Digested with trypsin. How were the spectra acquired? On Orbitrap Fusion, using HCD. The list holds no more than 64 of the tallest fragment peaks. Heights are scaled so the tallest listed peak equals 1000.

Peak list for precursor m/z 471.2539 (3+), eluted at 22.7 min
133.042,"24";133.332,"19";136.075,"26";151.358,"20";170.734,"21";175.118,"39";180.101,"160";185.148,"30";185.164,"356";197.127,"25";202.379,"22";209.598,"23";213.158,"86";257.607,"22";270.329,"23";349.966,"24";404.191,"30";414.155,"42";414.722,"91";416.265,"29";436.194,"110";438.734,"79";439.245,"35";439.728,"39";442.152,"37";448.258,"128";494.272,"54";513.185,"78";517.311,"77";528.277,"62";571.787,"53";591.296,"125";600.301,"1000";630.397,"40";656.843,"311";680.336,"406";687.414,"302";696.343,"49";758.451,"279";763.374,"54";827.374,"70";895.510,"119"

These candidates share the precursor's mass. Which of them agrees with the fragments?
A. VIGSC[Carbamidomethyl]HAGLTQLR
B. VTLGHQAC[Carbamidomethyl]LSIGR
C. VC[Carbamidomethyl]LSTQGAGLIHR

Candidate A. Matched fragment ions of the b and y series: 13 for A, 2 for B and 2 for C.

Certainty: 99%
Interpreted peaks: 175.118 is y1; 416.265 is y3; 517.311 is y4; 630.397 is y5; 687.414 is y6; 758.451 is y7; 895.510 is y8; 448.258 is y8++; 528.277 is y9++; 571.787 is y10++; 600.301 is y11++; 656.843 is y12++; 213.158 is b2; 591.296 is y11-H2O++; 185.164 is a2; 442.152 is internal GSC[Carbamidomethyl]H; 133.042 is C(cam) immonium